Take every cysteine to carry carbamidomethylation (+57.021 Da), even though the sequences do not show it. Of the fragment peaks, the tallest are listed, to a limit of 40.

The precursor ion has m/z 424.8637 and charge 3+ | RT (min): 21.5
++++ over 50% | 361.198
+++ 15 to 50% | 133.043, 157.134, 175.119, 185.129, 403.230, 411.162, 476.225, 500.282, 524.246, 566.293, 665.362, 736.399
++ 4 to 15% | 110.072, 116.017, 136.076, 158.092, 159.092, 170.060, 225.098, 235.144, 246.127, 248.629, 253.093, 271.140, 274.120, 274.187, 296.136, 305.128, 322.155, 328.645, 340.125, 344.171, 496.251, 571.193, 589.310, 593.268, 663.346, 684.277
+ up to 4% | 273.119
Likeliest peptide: ASHDICIDWR
Conf.: 99%
Other candidates: none
PTMs: only the fixed ones | Formula: C54H81N17O17S | Theoretical neutral mass: 1271.5717 Da | Intensity explained: 55% | Backbone bonds with an ion: 7 of 9 | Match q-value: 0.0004 | Source protein: Mucin-5AC (MUC5AC, P98088) | Protein's organism: Homo sapiens | Specificity: one end was not made by the enzyme | Residues whose order the peaks leave open: A1-H3
Fragment assignments: y1 at 175.119; y2 at 361.198; y3 at 476.225; y4 at 589.310; b3 at 296.136; b4 at 411.162; b5 at 524.246; b6 at 684.277; y1-NH3 at 158.092; y2-NH3 at 344.171; a5 at 496.251; internal-SH at 225.098; internal-IC-CO at 246.127; internal-HD at 253.093; internal-IC at 274.120; internal-SHD at 340.125; imm. H at 110.072; imm. C(cam) at 133.043; imm. W at 159.092

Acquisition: Origin (species): Homo sapiens. The study asks whether elexacaftor/tezacaftor/ivacaftor (ETI) modulator therapy shifts the cystic fibrosis sputum proteome toward health. Sputum from people with cystic fibrosis was sampled before and after starting ETI and compared with sputum from healthy volunteers and with repeat samples from patients not eligible for ETI, using label-free proteomics. Sample details: material: sputum. The protease used was trypsin. Instrument for these spectra: Q Exactive HF.